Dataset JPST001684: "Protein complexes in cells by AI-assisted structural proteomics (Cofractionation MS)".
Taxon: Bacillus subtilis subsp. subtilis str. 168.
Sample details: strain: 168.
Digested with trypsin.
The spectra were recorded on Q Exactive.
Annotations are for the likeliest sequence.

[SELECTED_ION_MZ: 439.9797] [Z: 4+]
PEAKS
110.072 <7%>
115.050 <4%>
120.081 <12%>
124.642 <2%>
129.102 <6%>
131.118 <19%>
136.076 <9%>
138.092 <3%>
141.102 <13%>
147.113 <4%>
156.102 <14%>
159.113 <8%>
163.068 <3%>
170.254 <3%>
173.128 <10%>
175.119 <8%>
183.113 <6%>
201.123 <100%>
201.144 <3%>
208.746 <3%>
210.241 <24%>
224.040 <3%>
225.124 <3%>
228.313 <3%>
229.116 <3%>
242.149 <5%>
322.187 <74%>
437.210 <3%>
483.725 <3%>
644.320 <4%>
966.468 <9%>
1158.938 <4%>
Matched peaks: 175.119: y1+ +R, 322.187: y2+ +F, 437.210: y3+ +D, 644.320: y10++, 229.116: b2+ +DI, 201.123: a2+, 242.149: internal LQ, 110.072: imm. H, 120.081: imm. F
Proposed peptide: DILQTHDREVIDFR (prob. 0.90)
PTMs: none | Molecular formula: C76H121N23O25 | Theoretical neutral mass: 1755.8904 Da | Protein match: Chemotaxis protein CheA (cheA, P29072) | Residues: 572-585 | Taxon: Bacillus subtilis | Observed mass: 1755.890 Da